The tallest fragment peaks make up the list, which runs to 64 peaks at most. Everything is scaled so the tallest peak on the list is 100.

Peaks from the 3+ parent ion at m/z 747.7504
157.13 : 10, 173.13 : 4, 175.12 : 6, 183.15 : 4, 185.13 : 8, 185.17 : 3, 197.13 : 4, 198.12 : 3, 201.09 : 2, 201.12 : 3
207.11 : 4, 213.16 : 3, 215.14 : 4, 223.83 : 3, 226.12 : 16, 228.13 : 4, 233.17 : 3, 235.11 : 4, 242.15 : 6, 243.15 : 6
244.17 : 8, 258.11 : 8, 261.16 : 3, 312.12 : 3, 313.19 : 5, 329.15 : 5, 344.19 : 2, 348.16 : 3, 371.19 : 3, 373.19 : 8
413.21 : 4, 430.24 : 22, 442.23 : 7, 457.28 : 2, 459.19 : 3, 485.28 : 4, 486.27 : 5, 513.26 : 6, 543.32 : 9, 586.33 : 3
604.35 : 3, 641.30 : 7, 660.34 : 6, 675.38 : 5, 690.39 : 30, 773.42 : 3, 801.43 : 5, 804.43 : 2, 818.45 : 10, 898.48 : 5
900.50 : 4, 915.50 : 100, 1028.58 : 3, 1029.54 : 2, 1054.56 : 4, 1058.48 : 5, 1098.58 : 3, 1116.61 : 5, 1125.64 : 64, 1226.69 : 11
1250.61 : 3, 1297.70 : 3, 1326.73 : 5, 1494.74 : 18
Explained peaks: 915.50 -> y8, 1125.64 -> y10, 690.39 -> y6, 430.24 -> y4, 226.12 -> PQ internal, 1226.69 -> y11, 157.13 -> a2, 818.45 -> y7, 543.32 -> y5, 373.19 -> PQF internal, 258.11 -> QE internal, 185.13 -> b2, 442.23 -> b4, 243.15 -> NK internal, 242.15 -> LQ internal, 660.34 -> b6, 175.12 -> y1, 513.26 -> b5, 329.15 -> QEA internal, 898.48 -> y8-NH3, 1116.61 -> b10, 1326.73 -> b12, 801.43 -> y7-NH3, 313.19 -> b3, 486.27 -> LPQF internal, 900.50 -> y16^2, 228.13 -> IN internal, 207.11 -> y4-NH3^2, 413.21 -> y4-NH3, 1098.58 -> b10-H2O, 371.19 -> LQE internal, 233.17 -> FI-CO internal, 261.16 -> FI internal, 348.16 -> EAF internal, 773.42 -> b7, 1028.58 -> y9, 198.12 -> PQ-CO internal, 344.19 -> NKT internal, 201.09 -> EA internal, 457.28 -> INKT internal
First choice: ALQEAFINKTPLPQFLPSAR, high
Chemical formula: C104H165N27O28 | Precursor error: -1.1 ppm | Share of listed intensity explained: 80% | From protein: Uncharacterized membrane protein YGL140C (YGL140C, P53120) | Position in protein: 923-942 | Taxon: Saccharomyces cerevisiae | Observed mass: 2240.229 Da

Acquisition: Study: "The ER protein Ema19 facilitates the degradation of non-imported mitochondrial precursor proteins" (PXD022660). The study's record names Chlamydomonas reinhardtii and Saccharomyces cerevisiae. Sample conditions: material: cell lysate; medium: full medium with 2% glucose; extract: GFP-Trap co-immunoprecipitation, on-bead tryptic digest. The proteins had been digested by trypsin. The spectra were recorded on Q Exactive HF. Processing: isotope clusters collapsed and converted to charge 1; other peaks left as measured.